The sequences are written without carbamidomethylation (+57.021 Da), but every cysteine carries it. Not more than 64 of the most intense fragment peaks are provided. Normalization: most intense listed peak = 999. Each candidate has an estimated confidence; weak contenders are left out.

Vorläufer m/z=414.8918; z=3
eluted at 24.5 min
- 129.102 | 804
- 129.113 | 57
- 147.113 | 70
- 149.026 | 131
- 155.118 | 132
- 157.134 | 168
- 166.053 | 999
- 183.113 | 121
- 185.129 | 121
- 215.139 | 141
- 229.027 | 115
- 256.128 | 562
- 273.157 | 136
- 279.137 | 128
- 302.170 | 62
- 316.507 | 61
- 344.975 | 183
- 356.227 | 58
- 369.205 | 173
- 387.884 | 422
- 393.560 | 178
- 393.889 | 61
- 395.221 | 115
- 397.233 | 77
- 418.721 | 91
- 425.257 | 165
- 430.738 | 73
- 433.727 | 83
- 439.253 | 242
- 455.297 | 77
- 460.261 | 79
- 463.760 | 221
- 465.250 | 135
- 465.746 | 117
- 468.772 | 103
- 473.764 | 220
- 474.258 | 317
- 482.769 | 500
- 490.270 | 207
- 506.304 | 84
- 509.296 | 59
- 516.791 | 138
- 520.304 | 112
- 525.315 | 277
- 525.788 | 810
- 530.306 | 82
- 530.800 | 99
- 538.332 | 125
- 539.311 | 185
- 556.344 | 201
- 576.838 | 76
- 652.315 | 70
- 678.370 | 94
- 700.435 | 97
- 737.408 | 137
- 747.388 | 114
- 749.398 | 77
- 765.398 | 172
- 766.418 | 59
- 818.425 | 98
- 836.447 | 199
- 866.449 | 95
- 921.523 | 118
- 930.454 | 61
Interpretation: KAIEARHASLM(ox) (0.90)
Formula: C52H91N17O16S
Calculated monoisotopic mass: 1241.6550 Da
Explained intensity: 34%
Bond coverage: 4 of 10
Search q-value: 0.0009
Protein's organism: Homo sapiens
Neutral mass: 1241.654 Da
Order not shown by the fragments: K1-I3, E4-A8
Fragment ions:
y1+ 166.053
b9++ 482.769
b9-NH3++ 474.258
b8++ 439.253
b9-H2O++ 473.764
b10++ 539.311
precursor-CH4SO+++ 393.560
y2-CH4SO+ 215.139
y7-CH4SO+ 737.408
y2+ 279.137
b2-NH3+ 183.113
b7-NH3++ 395.221
b10-NH3++ 530.800
y8-CH4SO+ 866.449
b10-H2O++ 530.306
b8-NH3++ 430.738
y3-CH4SO+ 302.170
y8+ 930.454
imm. R 129.113

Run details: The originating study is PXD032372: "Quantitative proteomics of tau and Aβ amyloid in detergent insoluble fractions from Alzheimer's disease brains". The sample was prepared from Homo sapiens. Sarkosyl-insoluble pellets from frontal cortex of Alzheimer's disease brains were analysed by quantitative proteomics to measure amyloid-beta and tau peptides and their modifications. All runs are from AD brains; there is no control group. Sample details: material: frontal cortex; clinical group: Alzheimer's disease. Protein digestion was performed with Lys-N. Instrument = Orbitrap Eclipse; fragmentation = HCD.